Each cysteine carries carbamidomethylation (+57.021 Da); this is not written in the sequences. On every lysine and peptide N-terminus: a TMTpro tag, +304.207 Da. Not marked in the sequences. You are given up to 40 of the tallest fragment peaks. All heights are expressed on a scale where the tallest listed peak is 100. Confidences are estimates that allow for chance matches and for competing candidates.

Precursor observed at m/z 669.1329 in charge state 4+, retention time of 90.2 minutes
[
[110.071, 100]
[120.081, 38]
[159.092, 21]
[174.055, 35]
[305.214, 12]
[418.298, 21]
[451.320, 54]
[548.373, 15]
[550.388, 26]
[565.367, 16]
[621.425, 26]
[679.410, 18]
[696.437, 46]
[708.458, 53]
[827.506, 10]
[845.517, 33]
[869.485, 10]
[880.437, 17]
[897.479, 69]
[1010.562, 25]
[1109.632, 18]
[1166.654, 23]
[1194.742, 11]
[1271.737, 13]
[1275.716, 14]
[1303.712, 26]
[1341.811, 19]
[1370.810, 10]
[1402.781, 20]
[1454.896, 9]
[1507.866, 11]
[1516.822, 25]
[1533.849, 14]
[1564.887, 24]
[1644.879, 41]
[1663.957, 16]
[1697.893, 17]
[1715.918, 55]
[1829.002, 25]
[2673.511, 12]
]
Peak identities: Imm-H at 110.071 | Imm-F at 120.081 | Imm-W at 159.092 | tag ion at 305.214 | b1 at 418.298 | y1 at 451.320 | y2 at 550.388 | b2 at 565.367 | y3 at 621.425 | b3 at 679.410 | y4 at 708.458 | y5-18 at 827.506 | y5 at 845.517 | a4 at 869.485 | b4 at 897.479 | b5 at 1010.562 | b6 at 1109.632 | b7 at 1166.654 | y9 at 1271.737 | a8 at 1275.716 | b8 at 1303.712 | y10 at 1370.810 | b9 at 1402.781 | y11 at 1507.866 | b10 at 1516.822 | y12 at 1564.887 | b11 at 1644.879 | y13 at 1663.957 | b12-18 at 1697.893 | b12 at 1715.918 | b13 at 1829.002 | p at 2673.511
Sequences that fit:
#1 LFNW(diox)IVGHVNQALHSAVK | fairly high, 90%
Modifications: dioxidation on W4 | Calculated monoisotopic mass: 2672.5048 Da | Precursor error: -0.9 ppm | Matched intensity: 84% | Bond coverage: 17 of 17 | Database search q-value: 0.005 | Source protein: Unconventional myosin-Va (Myo5a, Q9QYF3)

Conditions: The origin of the sample is Rattus norvegicus. The proteins were cleaved with trypsin. Measurements were performed with Q Exactive HF as the instrument.